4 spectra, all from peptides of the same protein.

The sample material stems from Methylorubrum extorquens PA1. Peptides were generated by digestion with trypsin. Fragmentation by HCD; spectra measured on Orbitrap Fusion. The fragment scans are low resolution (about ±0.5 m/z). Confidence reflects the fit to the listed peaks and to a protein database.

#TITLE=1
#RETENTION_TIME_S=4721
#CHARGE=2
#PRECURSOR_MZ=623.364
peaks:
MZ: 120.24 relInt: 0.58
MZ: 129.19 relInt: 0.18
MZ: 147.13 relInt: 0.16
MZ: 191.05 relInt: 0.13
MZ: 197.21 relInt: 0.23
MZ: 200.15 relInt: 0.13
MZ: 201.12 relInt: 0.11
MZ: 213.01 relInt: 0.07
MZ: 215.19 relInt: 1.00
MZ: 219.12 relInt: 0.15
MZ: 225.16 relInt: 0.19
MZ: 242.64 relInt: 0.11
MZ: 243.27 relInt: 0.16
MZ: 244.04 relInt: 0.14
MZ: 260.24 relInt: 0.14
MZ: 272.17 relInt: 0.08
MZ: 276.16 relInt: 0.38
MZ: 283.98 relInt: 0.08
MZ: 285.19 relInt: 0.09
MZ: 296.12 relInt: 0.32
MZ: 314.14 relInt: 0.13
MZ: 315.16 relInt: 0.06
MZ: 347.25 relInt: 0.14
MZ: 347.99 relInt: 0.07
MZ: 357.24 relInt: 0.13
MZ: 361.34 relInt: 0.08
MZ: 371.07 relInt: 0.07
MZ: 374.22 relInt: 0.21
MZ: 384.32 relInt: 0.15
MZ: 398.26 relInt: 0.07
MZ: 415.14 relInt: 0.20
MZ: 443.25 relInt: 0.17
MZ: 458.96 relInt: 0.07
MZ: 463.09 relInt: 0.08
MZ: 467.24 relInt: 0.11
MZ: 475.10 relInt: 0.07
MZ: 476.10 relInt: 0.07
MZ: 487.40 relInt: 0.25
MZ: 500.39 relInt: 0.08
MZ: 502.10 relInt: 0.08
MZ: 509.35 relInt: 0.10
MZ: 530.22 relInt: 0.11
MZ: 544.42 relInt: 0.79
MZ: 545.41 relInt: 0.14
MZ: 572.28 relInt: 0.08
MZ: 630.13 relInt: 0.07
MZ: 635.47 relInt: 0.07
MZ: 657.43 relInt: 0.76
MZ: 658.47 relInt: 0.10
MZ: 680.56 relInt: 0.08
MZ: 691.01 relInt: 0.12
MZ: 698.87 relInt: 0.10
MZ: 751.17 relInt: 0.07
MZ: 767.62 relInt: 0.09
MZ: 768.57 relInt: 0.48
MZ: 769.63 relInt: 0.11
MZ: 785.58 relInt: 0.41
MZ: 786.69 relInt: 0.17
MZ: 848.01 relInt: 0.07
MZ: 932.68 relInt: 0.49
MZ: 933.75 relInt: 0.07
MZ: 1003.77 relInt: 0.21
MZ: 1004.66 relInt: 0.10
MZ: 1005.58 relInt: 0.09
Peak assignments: y1+ 147.13, y2+ 260.24, y3+ 374.22, y4+ 487.40, y5+ 544.42, y6+ 657.43, y7+ 785.58, y8+ 932.68, y9+ 1003.77, b2+ 243.27, b3+ 314.14, y1-H2O+ 129.19, y3-NH3+ 357.24, y7-NH3+ 768.57, b2-H2O+ 225.16, b3-H2O+ 296.12, b4-H2O+ 443.25, b5-NH3+ 572.28, a2+ 215.19, Imm-F 120.24, y5+ isotope 545.41, y6+ isotope 658.47, y7-NH3+ isotope 769.63, y7+ isotope 786.69, y8+ isotope 933.75, y9+ isotope 1004.66
Shortlist:
#1 EIAFQLGLNIK: 99%

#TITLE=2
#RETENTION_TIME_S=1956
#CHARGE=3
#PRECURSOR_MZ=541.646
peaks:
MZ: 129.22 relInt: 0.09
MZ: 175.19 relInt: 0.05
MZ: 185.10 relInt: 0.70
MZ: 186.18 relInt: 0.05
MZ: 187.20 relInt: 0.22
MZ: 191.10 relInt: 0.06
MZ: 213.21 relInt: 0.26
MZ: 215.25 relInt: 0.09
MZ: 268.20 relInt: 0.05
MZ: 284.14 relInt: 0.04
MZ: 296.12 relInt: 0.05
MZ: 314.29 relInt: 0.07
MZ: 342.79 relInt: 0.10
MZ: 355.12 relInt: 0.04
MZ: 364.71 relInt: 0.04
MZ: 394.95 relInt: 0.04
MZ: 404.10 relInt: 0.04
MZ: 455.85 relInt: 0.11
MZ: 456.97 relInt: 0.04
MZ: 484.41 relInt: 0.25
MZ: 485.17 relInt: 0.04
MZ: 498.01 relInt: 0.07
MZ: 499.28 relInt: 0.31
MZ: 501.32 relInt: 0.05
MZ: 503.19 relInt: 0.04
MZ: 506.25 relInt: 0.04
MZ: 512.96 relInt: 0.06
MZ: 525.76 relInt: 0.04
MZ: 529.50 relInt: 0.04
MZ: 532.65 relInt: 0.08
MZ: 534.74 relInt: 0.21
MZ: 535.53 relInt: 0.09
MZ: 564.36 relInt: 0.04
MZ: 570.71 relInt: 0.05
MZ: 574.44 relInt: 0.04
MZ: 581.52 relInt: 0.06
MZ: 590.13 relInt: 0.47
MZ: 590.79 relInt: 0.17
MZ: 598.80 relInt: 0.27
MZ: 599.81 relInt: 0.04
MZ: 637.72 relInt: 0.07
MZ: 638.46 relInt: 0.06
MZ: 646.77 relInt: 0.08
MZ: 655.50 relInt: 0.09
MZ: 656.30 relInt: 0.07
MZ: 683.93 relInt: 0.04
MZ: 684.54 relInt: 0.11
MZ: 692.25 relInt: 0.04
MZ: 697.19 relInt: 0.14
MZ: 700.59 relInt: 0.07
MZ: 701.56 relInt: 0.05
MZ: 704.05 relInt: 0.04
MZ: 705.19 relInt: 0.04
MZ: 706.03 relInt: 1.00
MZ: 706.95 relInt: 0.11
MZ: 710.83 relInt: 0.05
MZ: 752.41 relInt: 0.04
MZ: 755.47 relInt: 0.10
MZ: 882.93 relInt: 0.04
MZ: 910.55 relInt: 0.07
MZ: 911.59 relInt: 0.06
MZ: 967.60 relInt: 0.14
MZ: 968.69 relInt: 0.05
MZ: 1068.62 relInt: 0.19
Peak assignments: y1+ 175.19, y4+ 499.28, y6+ 684.54, y6++ 342.79, y8+ 910.55, y8++ 455.85, y9+ 967.60, y9++ 484.41, y10+ 1068.62, y10++ 534.74, y11++ 598.80, y12++ 655.50, y13++ 706.03, y14++ 755.47, b2+ 213.21, b3+ 314.29, y11-H2O++ 590.13, b6-H2O+ 638.46, a2+ 185.10, y8+ isotope 911.59, y9+ isotope 968.69
Shortlist:
#1 LVTLQTGPEGKPVQR: 99%

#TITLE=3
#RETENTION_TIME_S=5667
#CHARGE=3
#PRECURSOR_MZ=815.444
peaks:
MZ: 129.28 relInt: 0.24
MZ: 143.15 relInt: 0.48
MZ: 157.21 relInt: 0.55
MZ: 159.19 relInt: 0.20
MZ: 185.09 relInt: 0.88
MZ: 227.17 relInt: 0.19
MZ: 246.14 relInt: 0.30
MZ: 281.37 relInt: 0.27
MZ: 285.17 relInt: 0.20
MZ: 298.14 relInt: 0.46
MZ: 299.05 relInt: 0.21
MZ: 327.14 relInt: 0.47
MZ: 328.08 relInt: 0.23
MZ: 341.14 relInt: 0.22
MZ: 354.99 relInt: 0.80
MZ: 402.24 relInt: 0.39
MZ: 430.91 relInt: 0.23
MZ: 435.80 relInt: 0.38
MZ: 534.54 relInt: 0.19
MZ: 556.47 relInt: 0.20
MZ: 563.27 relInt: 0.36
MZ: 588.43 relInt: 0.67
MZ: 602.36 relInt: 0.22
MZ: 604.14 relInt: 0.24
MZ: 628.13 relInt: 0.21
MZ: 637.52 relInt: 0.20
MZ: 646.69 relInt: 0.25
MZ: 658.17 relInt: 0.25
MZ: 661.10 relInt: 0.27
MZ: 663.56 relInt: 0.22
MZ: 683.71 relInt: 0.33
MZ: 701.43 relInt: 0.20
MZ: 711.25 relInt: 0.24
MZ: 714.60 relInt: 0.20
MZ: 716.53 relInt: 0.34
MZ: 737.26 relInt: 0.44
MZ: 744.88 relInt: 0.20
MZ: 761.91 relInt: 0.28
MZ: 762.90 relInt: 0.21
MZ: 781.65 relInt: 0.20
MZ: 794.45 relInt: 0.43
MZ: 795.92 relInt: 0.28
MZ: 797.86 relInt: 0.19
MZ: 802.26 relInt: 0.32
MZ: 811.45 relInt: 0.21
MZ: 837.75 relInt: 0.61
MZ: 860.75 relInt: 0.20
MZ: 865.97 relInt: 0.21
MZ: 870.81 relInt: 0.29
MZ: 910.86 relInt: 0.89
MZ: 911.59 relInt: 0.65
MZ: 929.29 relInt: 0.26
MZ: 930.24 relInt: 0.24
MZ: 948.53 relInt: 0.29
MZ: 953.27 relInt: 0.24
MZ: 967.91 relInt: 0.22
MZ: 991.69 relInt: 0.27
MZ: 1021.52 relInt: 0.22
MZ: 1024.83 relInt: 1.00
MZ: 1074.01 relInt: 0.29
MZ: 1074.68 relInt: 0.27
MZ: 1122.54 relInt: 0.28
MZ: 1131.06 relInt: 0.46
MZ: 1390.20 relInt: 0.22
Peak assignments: y2+ 246.14, y4+ 402.24, y6+ 602.36, y7+ 701.43, y14++ 802.26, y15++ 837.75, y16++ 910.86, y17++ 967.91, y18++ 1024.83, y18+++ 683.71, y19++ 1074.01, y20++ 1131.06, b2+ 185.09, b3+ 298.14, y3-H2O+ 327.14, b17-H2O++ 948.53, a2+ 157.21, y19+++ or y12++ 716.53, Imm-W 159.19
Shortlist:
#1 AILVNIFAGINRC(+57.02)DWVAEGVVK: 99%

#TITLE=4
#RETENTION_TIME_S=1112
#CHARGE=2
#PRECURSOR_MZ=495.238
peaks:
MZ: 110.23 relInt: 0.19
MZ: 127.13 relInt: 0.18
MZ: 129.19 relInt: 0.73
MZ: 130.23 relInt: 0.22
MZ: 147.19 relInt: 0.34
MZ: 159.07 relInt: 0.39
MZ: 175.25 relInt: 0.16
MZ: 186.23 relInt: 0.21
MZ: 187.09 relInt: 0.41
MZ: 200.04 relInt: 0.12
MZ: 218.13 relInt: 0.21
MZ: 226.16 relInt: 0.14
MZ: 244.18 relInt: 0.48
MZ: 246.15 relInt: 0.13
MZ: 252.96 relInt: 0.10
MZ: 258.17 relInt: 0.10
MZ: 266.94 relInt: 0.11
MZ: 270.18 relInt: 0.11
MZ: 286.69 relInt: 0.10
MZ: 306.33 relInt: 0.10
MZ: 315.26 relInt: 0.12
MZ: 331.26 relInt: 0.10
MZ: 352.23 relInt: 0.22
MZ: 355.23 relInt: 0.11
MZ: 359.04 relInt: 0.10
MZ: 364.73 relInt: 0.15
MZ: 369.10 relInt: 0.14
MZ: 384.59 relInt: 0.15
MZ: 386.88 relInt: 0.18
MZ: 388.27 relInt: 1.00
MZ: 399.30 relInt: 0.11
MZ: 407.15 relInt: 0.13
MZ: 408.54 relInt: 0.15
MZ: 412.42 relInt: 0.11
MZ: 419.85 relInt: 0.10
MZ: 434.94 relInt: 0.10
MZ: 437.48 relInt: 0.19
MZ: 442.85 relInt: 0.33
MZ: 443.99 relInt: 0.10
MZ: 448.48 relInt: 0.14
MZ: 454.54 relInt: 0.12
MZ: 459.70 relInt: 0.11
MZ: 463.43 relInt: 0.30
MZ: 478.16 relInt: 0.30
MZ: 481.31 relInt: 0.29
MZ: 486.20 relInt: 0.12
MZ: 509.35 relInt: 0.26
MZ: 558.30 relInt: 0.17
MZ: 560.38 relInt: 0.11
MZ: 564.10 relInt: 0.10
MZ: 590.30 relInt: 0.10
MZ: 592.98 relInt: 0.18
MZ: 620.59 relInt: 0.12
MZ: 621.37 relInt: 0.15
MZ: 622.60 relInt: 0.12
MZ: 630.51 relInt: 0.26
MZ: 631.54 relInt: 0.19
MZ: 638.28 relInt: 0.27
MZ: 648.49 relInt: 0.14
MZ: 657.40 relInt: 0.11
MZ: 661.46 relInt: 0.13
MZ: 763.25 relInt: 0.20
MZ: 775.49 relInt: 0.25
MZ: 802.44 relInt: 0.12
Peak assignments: y1+ 147.19, y2+ 218.13, y4+ 509.35, y5+ 638.28, y6+ 775.49, y6++ 388.27, b3+ 352.23, b4+ 481.31, y1-H2O+ 129.19, y5-NH3+ 621.37, a2+ 187.09, Imm-H 110.23
Shortlist:
#1 DVHEYQAK: 99%

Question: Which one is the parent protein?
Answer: Succinate--CoA ligase [ADP-forming] subunit beta (mtkA, A0A1S1P402).

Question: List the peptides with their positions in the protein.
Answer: DVHEYQAK (2-9), LVTLQTGPEGKPVQR (81-95), EIAFQLGLNIK (162-172), AILVNIFAGINRCDWVAEGVVK (313-334).

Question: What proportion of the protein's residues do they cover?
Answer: Of the 390 residues in the protein, the peptides cover 56, or 14%.